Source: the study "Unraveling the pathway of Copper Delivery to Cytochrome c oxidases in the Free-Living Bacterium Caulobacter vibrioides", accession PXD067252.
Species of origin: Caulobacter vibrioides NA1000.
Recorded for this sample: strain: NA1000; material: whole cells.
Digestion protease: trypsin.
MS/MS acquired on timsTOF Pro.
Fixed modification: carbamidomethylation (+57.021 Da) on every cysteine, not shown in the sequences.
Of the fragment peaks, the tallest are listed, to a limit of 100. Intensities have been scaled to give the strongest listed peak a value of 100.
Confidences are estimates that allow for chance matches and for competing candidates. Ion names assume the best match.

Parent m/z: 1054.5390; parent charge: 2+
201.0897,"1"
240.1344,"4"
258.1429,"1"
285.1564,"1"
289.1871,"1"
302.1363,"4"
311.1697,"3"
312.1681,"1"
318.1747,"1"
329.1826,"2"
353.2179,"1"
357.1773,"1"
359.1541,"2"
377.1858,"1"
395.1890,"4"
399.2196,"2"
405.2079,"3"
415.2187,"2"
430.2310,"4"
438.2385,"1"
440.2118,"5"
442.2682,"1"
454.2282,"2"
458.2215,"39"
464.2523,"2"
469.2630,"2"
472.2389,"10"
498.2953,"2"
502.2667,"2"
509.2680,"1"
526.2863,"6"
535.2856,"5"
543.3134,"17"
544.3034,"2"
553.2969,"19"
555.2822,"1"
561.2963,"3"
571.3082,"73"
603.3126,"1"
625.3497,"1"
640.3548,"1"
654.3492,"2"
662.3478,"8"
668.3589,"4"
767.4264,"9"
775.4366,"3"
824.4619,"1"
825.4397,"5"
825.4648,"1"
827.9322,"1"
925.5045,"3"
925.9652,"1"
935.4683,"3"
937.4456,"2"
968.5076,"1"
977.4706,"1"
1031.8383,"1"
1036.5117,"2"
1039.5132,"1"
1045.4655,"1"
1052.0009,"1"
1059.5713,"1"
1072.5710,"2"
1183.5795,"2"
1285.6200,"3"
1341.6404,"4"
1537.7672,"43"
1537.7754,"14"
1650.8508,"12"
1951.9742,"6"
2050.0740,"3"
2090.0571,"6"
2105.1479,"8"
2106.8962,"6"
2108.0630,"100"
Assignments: b3-H2O+ = 240.1344; b3+ = 258.1429; internal TAE = 302.1363; b4-H2O+ = 311.1697; y4+ = 318.1747; b4+ = 329.1826; y5+ = 405.2079; internal TAEI = 415.2187; a5+ = 430.2310; b5-H2O+ = 440.2118; b5+ = 458.2215; internal PVGTF = 502.2667; a6+ = 543.3134; b6-H2O+ = 553.2969; y7+ = 561.2963; b6+ = 571.3082; internal PVGTFT = 603.3126; y8+ = 662.3478; b7+ = 668.3589; b8+ = 767.4264; y9+ = 775.4366; b9+ = 824.4619; b10+ = 925.5045; y19++ = 925.9652; y10+ = 935.4683; y11+ = 1036.5117; b11+ = 1072.5710; y12+ = 1183.5795; y14+ = 1341.6404; y16+ = 1537.7672; y17+ = 1650.8508; y20+ = 1951.9742; p+ = 2108.0630
Suggested sequence: GVTAEIPVGTFTCITGVSGGGK (99%)
Modified residues: only the fixed ones | Calculated mass: 2107.0620 Da | Precursor mass error: +0.7 ppm | Matched intensity: 77% | Cleavages seen: 16 of 21 | Protein: UvrABC system protein A (uvrA, A0A0H3CB72) | Precursor neutral mass: 2107.063 Da | Order taken from the database: G1-V2, G16-V17, G19-K22